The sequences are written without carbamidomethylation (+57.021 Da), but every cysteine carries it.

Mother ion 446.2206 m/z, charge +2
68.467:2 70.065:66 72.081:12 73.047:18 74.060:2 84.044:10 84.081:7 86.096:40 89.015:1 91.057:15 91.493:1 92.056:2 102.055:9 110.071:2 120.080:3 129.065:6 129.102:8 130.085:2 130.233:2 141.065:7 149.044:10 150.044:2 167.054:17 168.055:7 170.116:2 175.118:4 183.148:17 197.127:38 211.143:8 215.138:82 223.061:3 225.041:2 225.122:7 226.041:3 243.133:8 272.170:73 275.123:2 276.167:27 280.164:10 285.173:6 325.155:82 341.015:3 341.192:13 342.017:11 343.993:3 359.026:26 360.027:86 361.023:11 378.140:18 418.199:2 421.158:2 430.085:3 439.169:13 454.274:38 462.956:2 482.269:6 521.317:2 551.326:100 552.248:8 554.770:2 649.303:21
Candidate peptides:
#1 LEPLS[Phospho]PR (99%)
Modified residues: phosphorylation on S5
Chemical formula: C36H63N10O14P
Theoretical neutral mass: 890.4263 Da
Explained intensity: 65%
Cleavages seen: 5 of 6
Order not shown by the fragments: L1-E2
Identified fragments: y1 (175.118); y2 (272.170); y3 (439.169); y4 (552.248); y5 (649.303); y5 2+ (325.155); b2 (243.133); y3-H3PO4 (341.192); y3-H2O (421.158); y4-H3PO4 (454.274); y5-H3PO4 (551.326); y5-H3PO4 2+ (276.167); b2-H2O (225.122); a2 (215.138); int(PL-CO) (183.148); int(PL) (211.143); int(PLS[Phospho]) (378.140); P immonium (70.065); E-H2O immonium (84.044); L/I immonium (86.096); E immonium (102.055)

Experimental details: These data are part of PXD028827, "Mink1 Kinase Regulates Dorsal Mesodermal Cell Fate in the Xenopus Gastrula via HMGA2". organism=Xenopus tropicalis. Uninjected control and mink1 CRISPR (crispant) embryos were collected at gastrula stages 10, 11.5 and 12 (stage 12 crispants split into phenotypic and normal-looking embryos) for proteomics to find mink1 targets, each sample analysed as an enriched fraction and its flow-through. The sample: material: whole embryo lysate, soluble fraction; genotype: mink1 crispant; treatment: Cas9 with mink1 sgRNA injection; time: stage 10. Measured on LTQ Orbitrap Elite.